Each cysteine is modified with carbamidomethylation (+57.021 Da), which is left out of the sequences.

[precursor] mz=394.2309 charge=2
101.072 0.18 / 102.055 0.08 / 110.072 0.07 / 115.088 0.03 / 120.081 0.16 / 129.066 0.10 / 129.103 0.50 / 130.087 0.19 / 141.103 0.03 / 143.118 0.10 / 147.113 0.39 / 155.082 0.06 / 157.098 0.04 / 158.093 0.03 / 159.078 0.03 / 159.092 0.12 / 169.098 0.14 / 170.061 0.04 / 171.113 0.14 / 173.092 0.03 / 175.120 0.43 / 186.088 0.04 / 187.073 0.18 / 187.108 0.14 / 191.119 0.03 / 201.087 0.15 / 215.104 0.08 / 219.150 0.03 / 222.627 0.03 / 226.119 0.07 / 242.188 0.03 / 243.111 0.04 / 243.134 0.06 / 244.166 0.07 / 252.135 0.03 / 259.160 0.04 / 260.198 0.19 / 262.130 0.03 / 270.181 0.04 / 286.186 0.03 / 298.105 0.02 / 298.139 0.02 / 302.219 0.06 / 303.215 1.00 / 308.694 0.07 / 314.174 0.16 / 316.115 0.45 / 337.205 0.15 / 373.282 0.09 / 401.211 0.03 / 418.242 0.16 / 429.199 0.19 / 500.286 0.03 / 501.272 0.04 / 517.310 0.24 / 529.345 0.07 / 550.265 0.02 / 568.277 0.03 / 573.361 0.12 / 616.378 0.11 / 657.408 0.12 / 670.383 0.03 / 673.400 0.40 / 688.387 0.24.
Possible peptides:
1. VDAELLK | 95%
PTMs: none; Monoisotopic mass: 786.4487 Da; Precursor mass error: -1.9 ppm; Matched intensity: 26%; Order taken from the database: A3-E4
Ion assignments:
129.103  y1-H2O
147.113  y1
688.387  y6
130.087  y1-NH3
260.198  y2
187.108  a2
573.361  y5
373.282  y3
102.055  immonium E
215.104  b2
242.188  y2-H2O
670.383  y6-H2O

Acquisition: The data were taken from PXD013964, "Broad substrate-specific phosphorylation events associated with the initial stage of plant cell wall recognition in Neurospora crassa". Organism(s): Neurospora crassa. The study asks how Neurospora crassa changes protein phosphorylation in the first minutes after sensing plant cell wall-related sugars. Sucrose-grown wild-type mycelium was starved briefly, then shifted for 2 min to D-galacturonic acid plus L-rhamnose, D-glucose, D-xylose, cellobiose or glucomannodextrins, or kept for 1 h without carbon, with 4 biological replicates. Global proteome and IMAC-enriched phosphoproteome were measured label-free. The digest was prepared with trypsin. Instrument = Q Exactive.